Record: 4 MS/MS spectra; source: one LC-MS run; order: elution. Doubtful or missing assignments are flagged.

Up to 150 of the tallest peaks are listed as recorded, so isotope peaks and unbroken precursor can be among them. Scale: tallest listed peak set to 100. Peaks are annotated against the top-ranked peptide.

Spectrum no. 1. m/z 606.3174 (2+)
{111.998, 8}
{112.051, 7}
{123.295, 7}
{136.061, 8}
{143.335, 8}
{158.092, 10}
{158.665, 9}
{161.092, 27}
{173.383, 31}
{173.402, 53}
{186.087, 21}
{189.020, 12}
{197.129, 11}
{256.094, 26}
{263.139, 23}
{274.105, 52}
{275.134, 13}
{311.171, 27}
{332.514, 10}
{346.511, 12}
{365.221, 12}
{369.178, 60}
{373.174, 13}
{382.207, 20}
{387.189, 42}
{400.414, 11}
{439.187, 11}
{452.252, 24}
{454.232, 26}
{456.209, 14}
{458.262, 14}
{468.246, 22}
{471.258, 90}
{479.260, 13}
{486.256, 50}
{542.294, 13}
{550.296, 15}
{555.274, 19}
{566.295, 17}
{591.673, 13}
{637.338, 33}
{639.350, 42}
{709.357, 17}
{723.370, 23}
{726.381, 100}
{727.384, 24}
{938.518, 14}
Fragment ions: nothing assigned
Suggested sequence: unknown

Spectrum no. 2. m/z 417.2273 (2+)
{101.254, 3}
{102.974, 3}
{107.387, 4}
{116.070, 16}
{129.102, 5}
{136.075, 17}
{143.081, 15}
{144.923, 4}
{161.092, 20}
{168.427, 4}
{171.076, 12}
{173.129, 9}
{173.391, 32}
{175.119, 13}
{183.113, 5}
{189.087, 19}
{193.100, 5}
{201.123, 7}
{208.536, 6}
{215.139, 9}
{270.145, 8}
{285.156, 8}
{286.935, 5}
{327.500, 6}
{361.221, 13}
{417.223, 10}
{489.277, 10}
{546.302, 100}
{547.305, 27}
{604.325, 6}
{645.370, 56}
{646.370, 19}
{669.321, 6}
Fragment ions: nothing assigned
Suggested sequence: unknown

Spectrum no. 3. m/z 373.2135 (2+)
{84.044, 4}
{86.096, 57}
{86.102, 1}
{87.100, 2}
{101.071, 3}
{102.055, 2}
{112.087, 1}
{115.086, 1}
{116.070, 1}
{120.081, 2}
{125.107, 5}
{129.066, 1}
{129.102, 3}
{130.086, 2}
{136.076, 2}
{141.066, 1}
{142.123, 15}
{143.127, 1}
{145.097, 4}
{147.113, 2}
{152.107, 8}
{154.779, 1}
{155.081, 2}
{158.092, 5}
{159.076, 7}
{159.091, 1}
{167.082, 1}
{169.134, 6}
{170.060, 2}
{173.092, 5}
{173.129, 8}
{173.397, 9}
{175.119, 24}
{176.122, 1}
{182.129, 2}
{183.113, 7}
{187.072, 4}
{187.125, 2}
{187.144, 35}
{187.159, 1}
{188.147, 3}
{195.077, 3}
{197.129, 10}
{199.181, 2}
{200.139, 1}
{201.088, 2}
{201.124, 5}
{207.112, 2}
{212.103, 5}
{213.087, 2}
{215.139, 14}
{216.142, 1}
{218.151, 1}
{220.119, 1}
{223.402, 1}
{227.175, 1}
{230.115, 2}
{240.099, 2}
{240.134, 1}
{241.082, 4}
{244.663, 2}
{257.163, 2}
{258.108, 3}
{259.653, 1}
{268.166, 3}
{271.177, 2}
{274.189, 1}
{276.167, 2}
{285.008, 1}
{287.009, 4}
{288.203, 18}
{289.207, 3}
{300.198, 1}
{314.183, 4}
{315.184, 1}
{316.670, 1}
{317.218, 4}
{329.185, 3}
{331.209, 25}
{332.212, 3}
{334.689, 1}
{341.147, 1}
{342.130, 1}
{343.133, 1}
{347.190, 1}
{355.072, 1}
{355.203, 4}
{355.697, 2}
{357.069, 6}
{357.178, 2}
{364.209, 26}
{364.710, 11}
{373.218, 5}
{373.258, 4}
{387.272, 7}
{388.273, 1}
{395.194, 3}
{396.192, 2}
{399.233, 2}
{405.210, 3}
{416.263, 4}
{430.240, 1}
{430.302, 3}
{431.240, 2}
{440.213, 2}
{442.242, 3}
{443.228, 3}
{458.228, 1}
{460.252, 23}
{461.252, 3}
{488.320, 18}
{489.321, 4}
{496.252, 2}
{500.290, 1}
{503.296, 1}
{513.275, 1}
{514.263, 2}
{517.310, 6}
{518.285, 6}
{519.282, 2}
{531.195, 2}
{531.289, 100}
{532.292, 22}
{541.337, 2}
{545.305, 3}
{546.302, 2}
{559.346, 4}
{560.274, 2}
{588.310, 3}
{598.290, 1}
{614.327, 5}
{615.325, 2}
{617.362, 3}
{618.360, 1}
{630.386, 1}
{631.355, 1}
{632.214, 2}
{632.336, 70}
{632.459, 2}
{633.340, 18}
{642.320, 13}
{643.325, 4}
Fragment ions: 175.119 (y1 +R) | 274.189 (y2 +V) | 331.209 (y3 +G) | 460.252 (y4 +E) | 531.289 (y5 +A) | 632.336 (y6 +T) | 316.670 (y6++) | 215.139 (b2 +LT) | 158.092 (y1-NH3) | 257.163 (y2-NH3) | 314.183 (y3-NH3) | 442.242 (y4-H2O) | 443.228 (y4-NH3) | 513.275 (y5-H2O) | 514.263 (y5-NH3) | 614.327 (y6-H2O) | 197.129 (b2-H2O) | 268.166 (b3-H2O) | 187.144 (a2) | 364.209 (parent-H2O++) | 145.097 (int TA-CO) | 155.081 (int TA-H2O) | 159.076 (int EG-CO) | 173.092 (int TA) | 187.072 (int EG) | 201.088 (int AE) | 240.099 (int AEG-H2O) | 258.108 (int AEG) | 357.178 (int AEGV) | 84.044 (imm(E-H2O)) | 86.096 (imm(L/I)) | 102.055 (imm(E)) | 112.087 (imm(R-NH3)) | 87.100 (imm(L/I) isotope) | 176.122 (y1 isotope) | 188.147 (a2 isotope) | 216.142 (b2 isotope) | 315.184 (y3-NH3 isotope) | 332.212 (y3 isotope) | 364.710 (parent-H2O++ isotope) | 461.252 (y4 isotope) | 532.292 (y5 isotope) | 615.325 (y6-H2O isotope) | 633.340 (y6 isotope)
Suggested sequence: LTAEGVR, strong
Calculated mass: 744.4130 Da
Share of listed intensity explained: 63%
Bonds covered: 6 of 6

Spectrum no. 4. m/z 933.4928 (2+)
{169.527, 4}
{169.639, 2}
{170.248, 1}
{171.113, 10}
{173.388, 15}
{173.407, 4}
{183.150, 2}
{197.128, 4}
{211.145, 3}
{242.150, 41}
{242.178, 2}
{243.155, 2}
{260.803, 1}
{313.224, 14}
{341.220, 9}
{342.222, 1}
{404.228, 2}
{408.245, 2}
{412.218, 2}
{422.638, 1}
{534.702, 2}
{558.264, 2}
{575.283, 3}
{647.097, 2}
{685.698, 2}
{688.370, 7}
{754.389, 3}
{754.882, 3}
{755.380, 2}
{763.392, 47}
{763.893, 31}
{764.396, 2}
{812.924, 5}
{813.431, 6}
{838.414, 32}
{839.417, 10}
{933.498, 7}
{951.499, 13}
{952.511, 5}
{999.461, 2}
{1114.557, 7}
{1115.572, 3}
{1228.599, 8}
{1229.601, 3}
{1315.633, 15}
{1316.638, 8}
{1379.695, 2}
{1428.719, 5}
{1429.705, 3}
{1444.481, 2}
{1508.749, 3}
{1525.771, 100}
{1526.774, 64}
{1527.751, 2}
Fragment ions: nothing assigned
Suggested sequence: no peptide assigned

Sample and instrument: Organism: Ferrimicrobium acidiphilum DSM 19497. Recorded for this sample: run type: fraction series; strain: DSM 19497; material: cells; fraction: basic reverse phase fraction 01. Enzyme used for proteolysis: trypsin. How were the spectra acquired? On Orbitrap Fusion, using HCD.